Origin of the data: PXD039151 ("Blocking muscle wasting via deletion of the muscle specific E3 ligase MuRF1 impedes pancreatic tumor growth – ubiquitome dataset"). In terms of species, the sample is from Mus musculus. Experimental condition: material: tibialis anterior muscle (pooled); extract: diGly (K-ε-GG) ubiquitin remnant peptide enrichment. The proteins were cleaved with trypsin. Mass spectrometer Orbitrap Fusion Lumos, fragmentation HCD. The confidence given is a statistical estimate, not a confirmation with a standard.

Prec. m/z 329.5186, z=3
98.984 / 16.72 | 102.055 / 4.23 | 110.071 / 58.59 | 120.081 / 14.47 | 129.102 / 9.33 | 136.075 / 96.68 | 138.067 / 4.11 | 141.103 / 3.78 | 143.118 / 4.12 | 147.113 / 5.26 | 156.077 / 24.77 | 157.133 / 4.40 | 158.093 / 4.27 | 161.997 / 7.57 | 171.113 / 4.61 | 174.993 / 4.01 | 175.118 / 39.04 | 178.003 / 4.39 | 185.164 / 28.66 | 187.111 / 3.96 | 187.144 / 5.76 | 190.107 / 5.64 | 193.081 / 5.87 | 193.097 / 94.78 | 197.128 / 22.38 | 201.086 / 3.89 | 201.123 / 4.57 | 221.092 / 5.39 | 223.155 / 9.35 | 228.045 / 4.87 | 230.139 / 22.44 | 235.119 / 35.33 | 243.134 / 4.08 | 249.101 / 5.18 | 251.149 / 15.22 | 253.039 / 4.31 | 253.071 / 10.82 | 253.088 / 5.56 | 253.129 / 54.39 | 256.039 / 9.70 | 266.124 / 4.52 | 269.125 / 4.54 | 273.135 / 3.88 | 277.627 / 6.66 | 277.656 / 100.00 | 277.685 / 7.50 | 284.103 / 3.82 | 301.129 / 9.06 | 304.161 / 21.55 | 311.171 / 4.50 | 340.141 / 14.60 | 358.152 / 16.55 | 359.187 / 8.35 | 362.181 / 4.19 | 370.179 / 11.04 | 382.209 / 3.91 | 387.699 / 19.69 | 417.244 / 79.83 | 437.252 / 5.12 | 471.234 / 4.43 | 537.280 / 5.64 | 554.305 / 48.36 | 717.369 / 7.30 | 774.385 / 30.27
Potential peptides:
1. VIGYHLER, probability 99%
Monoisotopic mass: 985.5345 Da | Matched intensity: 66% | Bond coverage: 6 of 7 | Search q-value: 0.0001 | Source protein: Titin (Ttn, A2ASS6) | Observed mass: 985.534 Da | Order not fixed by the main ion series: V1-I2
Annotated peaks:
102.055: immonium E
110.071: immonium H
136.075: immonium Y
143.118: int(IG-CO)
158.093: y1-NH3
171.113: int(IG)
175.118: y1
185.164: a2
193.097: int(GY-CO)
221.092: int(GY)
223.155: int(HL-CO)
243.134: int(LE)
251.149: int(HL)
273.135: int(YH-CO)
277.656: y4^2
301.129: int(YH)
304.161: y2
358.152: int(GYH)
359.187: y5^2
387.699: y6^2
417.244: y3
471.234: int(IGYH)
537.280: y4-NH3
554.305: y4
717.369: y5
774.385: y6